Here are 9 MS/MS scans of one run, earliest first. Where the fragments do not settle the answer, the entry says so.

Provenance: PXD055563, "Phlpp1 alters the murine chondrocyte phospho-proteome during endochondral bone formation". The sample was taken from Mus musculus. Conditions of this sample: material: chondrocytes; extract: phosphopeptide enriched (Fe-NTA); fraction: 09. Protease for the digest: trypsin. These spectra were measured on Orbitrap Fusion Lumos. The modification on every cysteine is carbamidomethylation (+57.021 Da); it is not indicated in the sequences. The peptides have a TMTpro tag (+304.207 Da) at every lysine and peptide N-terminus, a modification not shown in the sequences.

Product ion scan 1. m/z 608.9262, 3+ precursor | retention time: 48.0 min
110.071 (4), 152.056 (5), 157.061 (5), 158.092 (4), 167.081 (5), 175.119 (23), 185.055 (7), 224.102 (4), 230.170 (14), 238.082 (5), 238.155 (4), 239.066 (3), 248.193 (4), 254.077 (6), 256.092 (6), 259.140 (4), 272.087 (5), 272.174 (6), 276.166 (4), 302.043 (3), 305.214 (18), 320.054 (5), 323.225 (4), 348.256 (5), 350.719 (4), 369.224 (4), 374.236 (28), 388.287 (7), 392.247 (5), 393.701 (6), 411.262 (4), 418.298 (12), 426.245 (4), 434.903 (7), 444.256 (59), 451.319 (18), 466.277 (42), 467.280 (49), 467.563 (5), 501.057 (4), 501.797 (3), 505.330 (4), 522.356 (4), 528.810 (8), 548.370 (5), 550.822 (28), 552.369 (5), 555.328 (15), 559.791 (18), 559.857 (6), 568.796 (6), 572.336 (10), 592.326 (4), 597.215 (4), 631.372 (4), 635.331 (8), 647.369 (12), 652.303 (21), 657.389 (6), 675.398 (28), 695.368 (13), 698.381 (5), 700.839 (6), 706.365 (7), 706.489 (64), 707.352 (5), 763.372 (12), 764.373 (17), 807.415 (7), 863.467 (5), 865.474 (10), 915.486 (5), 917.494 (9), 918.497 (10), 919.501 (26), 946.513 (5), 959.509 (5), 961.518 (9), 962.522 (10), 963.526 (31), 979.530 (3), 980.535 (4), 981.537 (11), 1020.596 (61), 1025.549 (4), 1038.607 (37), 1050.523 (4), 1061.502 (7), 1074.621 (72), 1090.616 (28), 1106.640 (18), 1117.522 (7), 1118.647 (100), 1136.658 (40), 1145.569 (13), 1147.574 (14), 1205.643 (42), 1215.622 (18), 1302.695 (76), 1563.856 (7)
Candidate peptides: no confident match

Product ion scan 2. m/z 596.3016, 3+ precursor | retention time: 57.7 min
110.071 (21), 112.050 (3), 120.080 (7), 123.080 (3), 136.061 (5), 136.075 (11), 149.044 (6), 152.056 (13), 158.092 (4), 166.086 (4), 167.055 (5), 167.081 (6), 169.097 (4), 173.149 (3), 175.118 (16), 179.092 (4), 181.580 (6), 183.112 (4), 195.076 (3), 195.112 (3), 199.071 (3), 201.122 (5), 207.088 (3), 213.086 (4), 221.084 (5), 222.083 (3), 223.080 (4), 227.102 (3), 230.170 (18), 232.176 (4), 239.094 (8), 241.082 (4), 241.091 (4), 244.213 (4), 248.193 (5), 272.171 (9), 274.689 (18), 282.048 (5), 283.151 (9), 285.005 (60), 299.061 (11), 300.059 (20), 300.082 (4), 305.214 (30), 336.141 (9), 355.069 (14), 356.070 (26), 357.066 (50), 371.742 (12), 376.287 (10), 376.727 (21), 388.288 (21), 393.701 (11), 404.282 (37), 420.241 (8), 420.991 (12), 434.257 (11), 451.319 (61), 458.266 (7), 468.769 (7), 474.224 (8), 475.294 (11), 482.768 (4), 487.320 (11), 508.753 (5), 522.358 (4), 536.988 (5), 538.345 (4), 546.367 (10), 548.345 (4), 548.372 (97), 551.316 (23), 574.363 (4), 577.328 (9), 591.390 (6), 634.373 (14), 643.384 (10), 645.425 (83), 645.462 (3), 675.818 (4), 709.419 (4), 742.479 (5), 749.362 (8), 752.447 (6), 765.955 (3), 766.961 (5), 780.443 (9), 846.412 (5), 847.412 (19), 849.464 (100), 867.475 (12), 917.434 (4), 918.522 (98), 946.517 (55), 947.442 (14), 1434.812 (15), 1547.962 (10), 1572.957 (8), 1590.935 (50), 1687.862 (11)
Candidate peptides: unassigned

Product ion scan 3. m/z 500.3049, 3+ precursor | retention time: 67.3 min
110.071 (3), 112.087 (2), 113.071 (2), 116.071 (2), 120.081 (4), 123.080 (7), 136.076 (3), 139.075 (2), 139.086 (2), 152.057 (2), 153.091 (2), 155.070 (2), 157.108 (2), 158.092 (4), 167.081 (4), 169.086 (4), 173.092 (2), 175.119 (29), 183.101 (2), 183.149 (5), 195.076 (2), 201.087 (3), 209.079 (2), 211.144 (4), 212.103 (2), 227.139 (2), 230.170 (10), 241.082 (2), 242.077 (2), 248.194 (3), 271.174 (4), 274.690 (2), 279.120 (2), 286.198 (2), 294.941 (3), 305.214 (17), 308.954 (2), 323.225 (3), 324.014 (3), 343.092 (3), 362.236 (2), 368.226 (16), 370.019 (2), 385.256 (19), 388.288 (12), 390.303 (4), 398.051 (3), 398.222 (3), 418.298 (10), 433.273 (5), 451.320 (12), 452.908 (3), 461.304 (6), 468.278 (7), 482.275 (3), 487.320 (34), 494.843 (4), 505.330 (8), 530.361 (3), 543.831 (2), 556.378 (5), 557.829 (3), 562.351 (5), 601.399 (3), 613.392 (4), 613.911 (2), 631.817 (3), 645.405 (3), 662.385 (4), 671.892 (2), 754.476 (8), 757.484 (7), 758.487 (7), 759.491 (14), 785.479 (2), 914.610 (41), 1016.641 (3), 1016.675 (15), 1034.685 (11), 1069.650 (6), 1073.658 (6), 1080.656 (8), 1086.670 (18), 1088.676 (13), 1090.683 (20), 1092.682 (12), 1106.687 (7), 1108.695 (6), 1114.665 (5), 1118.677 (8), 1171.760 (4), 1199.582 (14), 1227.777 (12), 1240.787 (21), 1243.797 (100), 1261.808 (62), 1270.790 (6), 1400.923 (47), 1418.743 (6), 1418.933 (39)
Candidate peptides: {"LS(+79.97)PKPLR": "55%"}
What each peak is:
- 914.610: y5
- 487.320: b2-H3PO4
- 175.119: y1
- 385.256: y3
- 305.214: whole tag
- 368.226: y3-NH3
- 1016.675: b4-H3PO4
- 418.298: b1
- 271.174: y2-NH3
- 390.303: a1
- 158.092: y1-NH3
- 557.829: b4²⁺
- 613.911: b6-H3PO4²⁺
- 112.087: Imm-R-NH3
- 157.108: y1-H2O

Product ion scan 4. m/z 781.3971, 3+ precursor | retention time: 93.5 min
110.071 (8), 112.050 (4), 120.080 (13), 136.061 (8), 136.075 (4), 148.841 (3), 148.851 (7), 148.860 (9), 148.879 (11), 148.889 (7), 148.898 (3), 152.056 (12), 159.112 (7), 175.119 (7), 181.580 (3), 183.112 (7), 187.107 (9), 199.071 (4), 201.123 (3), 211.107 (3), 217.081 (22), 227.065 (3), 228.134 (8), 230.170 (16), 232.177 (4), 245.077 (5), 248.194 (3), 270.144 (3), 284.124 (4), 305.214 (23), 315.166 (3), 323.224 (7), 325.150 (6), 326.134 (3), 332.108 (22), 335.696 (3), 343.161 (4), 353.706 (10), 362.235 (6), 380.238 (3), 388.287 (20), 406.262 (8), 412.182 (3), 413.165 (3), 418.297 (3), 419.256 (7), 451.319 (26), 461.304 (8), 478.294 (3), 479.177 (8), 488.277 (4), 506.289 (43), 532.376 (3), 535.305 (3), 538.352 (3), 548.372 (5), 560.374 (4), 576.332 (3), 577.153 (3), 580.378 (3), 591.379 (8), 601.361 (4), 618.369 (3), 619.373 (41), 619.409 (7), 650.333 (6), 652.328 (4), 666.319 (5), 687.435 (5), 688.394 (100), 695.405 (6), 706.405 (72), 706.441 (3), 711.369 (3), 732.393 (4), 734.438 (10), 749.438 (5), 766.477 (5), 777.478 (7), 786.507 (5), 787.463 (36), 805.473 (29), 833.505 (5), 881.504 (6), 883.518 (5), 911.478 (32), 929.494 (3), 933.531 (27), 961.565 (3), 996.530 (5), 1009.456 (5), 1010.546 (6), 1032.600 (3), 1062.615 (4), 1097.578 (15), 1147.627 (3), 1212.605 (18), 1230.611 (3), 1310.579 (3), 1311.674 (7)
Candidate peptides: no reliable match

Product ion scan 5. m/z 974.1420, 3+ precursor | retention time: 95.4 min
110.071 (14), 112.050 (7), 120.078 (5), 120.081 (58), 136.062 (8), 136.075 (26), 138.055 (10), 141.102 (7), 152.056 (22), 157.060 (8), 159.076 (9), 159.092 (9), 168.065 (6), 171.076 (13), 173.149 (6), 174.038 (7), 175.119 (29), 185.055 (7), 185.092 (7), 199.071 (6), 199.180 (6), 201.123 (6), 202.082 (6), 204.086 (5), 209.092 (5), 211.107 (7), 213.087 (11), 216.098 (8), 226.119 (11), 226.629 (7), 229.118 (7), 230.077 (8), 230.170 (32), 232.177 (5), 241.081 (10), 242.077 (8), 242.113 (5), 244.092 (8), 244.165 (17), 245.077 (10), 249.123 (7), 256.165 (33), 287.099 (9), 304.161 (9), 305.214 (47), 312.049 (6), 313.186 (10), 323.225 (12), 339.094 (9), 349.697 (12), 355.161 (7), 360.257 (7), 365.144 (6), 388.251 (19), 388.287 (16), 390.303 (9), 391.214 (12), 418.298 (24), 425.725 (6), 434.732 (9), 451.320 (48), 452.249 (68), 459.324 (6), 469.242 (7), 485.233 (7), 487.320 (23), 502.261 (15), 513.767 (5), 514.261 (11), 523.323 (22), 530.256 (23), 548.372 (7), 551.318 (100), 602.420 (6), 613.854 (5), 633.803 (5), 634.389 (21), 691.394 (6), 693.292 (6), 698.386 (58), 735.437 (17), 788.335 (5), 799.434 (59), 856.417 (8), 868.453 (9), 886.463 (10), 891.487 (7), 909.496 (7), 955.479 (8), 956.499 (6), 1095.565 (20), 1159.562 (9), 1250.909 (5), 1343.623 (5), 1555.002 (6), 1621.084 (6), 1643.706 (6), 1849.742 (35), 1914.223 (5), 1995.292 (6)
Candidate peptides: {"M(+15.99)HLPSLPQEPTCCYSWLIDPR": "25%"}
What each peak is:
- 452.249: b1
- 799.434: b4
- 175.119: y1
- 136.075: Imm-Y
- 735.437: b4-CH4SO
- 110.071: Imm-H
- 391.214: b4-H2O²⁺
- 886.463: b5
- 868.453: b5-H2O
- 434.732: b5-H2O²⁺
- 159.092: Imm-W
- 856.417: b12²⁺
- 185.092: y3-H2O²⁺

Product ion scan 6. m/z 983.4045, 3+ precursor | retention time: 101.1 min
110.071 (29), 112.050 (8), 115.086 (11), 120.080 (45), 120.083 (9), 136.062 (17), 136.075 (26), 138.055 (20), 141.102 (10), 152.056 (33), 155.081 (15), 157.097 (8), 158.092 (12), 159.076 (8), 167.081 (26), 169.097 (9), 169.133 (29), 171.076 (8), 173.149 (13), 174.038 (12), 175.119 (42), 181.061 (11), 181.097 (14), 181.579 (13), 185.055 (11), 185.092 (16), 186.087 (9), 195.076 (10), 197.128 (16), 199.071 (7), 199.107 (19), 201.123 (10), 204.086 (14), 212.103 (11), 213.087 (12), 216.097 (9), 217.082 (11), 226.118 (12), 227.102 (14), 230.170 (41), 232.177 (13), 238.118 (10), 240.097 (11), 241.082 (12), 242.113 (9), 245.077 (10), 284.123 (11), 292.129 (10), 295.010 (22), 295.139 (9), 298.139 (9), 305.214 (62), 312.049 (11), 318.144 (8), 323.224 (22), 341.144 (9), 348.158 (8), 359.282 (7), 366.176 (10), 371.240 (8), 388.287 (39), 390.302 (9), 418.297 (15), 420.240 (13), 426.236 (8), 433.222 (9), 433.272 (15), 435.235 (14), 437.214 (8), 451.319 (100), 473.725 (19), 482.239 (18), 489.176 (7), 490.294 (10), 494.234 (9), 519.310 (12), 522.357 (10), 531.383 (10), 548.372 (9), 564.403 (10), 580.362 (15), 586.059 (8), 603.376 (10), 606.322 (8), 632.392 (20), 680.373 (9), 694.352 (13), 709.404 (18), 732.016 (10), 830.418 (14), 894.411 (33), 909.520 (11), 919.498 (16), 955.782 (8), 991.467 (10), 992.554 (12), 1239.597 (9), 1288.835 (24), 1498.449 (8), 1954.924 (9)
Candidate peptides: no confident match

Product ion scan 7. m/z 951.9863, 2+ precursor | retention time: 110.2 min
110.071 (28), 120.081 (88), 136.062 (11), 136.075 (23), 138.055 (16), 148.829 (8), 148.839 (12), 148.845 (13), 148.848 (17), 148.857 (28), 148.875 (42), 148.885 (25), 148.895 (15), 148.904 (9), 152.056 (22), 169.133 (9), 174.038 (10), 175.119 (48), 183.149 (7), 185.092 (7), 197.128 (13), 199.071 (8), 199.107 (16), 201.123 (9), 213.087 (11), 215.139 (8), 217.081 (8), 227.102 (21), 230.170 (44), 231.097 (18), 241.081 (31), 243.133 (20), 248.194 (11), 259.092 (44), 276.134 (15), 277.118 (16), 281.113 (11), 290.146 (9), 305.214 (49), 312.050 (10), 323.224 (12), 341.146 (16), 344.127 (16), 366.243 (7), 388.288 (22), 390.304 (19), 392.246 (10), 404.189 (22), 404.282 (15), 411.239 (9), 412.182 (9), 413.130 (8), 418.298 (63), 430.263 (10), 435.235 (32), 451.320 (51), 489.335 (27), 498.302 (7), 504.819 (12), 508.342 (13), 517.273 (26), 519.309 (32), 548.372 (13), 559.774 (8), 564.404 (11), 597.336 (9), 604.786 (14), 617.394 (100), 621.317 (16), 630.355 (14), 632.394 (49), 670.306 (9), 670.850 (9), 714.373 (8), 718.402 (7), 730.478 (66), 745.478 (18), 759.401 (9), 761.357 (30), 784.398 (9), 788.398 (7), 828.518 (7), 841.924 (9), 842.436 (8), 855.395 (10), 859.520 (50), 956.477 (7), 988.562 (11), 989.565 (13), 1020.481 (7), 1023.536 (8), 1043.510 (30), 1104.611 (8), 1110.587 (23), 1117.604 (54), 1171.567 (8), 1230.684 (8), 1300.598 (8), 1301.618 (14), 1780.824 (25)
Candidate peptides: no peptide assigned
Part of the spectrum fits: IAQLEEELEEEQSNM(+15.99)ELLNDR (3+, m/z 951.46): y1 175.119, y2 290.146, y3 404.189, b2 489.335, y4 517.273, b3 617.394, y5 630.355, b4 730.478, y6 759.401, b5 859.520, b6 988.562, y8 1020.481, b7 1117.604, b8 1230.684

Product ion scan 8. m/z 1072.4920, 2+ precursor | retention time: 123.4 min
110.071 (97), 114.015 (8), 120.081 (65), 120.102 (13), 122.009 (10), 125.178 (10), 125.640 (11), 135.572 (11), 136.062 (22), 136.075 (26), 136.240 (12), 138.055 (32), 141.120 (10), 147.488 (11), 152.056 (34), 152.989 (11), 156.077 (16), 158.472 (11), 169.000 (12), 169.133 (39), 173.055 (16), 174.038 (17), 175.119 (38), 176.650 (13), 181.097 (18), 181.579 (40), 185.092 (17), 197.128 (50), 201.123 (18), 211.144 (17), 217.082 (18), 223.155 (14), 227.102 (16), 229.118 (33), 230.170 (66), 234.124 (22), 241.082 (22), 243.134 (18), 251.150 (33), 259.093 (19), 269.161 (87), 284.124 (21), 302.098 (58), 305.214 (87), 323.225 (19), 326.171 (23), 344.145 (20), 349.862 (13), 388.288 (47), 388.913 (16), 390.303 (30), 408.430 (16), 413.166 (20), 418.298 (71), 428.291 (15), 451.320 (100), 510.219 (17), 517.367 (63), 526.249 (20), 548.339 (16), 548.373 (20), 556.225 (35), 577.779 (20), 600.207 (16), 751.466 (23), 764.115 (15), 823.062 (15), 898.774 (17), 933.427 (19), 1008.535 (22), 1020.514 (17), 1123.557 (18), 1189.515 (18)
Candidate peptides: not identified

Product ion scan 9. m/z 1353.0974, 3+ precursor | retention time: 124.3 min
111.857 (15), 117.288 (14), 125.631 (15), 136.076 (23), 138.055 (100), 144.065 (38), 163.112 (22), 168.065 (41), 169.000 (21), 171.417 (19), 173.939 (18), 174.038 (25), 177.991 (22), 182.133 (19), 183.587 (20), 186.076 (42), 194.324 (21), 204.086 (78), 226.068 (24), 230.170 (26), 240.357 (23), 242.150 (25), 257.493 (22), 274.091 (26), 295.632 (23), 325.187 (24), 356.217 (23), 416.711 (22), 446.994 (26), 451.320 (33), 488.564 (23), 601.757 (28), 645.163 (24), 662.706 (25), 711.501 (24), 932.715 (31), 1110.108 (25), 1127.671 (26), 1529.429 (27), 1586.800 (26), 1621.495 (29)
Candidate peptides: no confident match